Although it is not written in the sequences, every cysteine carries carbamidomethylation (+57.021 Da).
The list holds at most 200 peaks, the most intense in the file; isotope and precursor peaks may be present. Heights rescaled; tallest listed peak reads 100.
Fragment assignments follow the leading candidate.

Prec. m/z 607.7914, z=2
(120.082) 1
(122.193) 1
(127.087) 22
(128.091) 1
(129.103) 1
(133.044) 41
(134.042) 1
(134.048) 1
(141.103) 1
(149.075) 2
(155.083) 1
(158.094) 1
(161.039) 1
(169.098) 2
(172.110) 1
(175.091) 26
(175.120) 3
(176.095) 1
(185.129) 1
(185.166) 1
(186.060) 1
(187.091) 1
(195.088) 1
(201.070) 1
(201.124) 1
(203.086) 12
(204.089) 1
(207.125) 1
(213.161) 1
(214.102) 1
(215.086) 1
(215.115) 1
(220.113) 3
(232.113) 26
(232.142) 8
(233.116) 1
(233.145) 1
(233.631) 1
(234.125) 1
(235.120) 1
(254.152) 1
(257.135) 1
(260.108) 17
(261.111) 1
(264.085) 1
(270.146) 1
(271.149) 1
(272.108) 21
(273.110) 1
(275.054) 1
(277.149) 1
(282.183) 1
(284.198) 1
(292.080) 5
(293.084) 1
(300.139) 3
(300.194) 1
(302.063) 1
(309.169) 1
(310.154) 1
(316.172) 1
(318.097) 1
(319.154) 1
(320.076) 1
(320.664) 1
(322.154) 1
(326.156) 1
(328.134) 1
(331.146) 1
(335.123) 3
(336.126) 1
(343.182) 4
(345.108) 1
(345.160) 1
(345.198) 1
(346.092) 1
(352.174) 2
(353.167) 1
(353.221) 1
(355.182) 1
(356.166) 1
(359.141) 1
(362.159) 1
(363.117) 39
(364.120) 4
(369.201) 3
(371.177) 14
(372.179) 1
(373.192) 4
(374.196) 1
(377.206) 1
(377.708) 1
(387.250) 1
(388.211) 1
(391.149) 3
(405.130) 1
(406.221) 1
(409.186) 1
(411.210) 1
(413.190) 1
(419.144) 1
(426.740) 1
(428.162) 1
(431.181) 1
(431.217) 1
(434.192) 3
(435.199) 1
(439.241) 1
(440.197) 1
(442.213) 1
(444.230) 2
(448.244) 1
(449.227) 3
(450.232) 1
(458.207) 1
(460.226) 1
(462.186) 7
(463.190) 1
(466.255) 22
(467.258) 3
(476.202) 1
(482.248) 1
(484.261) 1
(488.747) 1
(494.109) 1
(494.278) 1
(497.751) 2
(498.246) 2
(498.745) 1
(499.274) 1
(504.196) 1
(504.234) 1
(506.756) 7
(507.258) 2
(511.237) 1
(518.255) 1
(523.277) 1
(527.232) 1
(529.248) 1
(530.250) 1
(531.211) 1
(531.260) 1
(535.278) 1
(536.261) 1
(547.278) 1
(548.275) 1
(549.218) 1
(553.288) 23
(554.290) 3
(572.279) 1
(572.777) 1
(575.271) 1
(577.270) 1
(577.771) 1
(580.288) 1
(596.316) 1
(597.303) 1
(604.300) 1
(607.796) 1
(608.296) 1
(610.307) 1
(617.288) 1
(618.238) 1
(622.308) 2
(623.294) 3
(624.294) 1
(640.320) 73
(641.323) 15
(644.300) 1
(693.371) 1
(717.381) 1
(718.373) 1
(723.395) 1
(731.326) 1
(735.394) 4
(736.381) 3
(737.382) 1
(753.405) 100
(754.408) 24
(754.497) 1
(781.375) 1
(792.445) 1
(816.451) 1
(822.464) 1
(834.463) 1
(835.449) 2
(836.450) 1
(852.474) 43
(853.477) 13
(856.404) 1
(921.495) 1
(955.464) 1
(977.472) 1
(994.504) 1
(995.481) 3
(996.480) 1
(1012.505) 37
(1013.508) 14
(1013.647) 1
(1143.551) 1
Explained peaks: y1 175.120 | y2 232.142 | y3 369.201 | y4 466.255 | y5 553.288 | y5 2+ 277.149 | y6 640.320 | y6 2+ 320.664 | y7 753.405 | y7 2+ 377.206 | y8 852.474 | y8 2+ 426.740 | y9 1012.505 | y9 2+ 506.756 | y10 1143.551 | y10 2+ 572.279 | b2 203.086 | b3 363.117 | b4 462.186 | b5 575.271 | y1-NH3 158.094 | y2-NH3 215.115 | y3-NH3 352.174 | y4-H2O 448.244 | y4-NH3 449.227 | y5-H2O 535.278 | y5-NH3 536.261 | y6-H2O 622.308 | y6-NH3 623.294 | y7-H2O 735.394 | y7-NH3 736.381 | y8-H2O 834.463 | y8-NH3 835.449 | y9-NH3 995.481 | y9-H2O 2+ 497.751 | y9-NH3 2+ 498.246 | b3-H2O 345.108 | b7-H2O 731.326 | a2 175.091 | a3 335.123 | a4 434.192 | a5 547.278 | precursor 2+ 607.796 | internal VL-CO 185.166 | internal HG 195.088 | internal LS 201.124 | internal PH-CO 207.125 | internal VL 213.161 | internal CV-CO 232.113 | internal PH 235.120 | internal CV 260.108 | internal MC-CO 264.085 | internal VLS-H2O 282.183 | internal MC 292.080 | internal VLS 300.194 | internal SPH 322.154 | internal CVL 373.192 | internal MCV 391.149 | internal SSPH 409.186 | internal CVLS 460.226 | internal MCVL 504.234 | C(cam) immonium 133.044 | C(cam) immonium isotope 134.048 | a2 isotope 176.095 | b2 isotope 204.089 | internal CV-CO isotope 233.116 | y2 isotope 233.145 | internal CV isotope 261.111 | internal MC isotope 293.084 | a3 isotope 336.126 | b3 isotope 364.120 | internal CVL isotope 374.196 | y7 2+ isotope 377.708 | a4 isotope 435.199 | y4-NH3 isotope 450.232 | b4 isotope 463.190 | y4 isotope 467.258 | y9-NH3 2+ isotope 498.745 | y9 2+ isotope 507.258 | y5 isotope 554.290 | y10 2+ isotope 572.777 | precursor 2+ isotope 608.296 | y6-NH3 isotope 624.294 | y6 isotope 641.323 | y7-NH3 isotope 737.382 | y7 isotope 754.408 | y8-NH3 isotope 836.450 | y8 isotope 853.477 | y9-NH3 isotope 996.480 | y9 isotope 1013.508
Hits:
  AMCVLSSPHGR [99%]
Modifications: only the fixed ones | Molecular formula: C49H83N17O15S2 | Theoretical neutral mass: 1213.5696 Da | Error: -1.1 ppm | Share of listed intensity explained: 84% | Neutral mass: 1213.568 Da | Cleavage: one end was not made by the enzyme

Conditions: Proteins were cut into peptides with trypsin. Note that the data were acquired on Orbitrap Exploris 480 with HCD fragmentation.